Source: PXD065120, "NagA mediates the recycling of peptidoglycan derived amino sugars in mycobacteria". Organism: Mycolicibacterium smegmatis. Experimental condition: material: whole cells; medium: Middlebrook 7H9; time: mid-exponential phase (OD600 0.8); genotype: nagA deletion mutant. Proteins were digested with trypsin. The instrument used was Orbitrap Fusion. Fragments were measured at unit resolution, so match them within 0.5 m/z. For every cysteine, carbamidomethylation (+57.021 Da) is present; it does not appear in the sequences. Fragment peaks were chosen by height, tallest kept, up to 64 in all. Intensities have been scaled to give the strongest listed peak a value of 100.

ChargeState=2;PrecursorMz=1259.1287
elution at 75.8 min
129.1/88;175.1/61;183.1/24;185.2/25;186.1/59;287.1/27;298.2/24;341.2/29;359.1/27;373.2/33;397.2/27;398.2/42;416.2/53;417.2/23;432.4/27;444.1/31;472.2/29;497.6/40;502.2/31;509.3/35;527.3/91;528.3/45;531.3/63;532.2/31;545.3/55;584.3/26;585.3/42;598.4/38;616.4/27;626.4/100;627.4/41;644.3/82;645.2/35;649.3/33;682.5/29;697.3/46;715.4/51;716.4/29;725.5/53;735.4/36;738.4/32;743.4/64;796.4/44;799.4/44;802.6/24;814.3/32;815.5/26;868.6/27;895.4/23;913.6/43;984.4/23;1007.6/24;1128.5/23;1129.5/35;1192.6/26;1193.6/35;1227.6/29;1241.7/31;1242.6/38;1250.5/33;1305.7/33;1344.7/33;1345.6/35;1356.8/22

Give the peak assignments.
626.4 = b6-H2O | 527.3 = b5-H2O | 644.3 = b6 | 743.4 = b7 | 175.1 = y1 | 545.3 = b5 | 416.2 = b4 | 725.5 = b7-H2O | 715.4 = a7 | 796.4 = b8-H2O | 913.6 = b9 | 398.2 = b4-H2O | 627.4 = b6-H2O iso1 | 645.2 = b6 iso1 | 373.2 = y3 | 649.3 = y5 | 1305.7 = y12 | 814.3 = b8 | 502.2 = y4 | 868.6 = b18-H2O++ | 616.4 = a6 | 1192.6 = y11 | 1007.6 = y9 | 895.4 = b9-H2O | 984.4 = b10

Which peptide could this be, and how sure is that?
ETGKEVVAVAIDLGQGGEDM[+15.9949]EVVR
Certainty: 99%

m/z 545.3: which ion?
m/z 545.3 is assigned as b5, that is, the first 5 residues (ETGKE), charge 1+.

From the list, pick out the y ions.
y1, y3, y4, y5, y9, y11 and y12.

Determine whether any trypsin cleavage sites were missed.
Uncut after K4; total 1.

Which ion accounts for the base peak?
The peak at m/z 626.4 is b6-H2O: the first 6 residues (ETGKEV), charge 1+ after loss of water.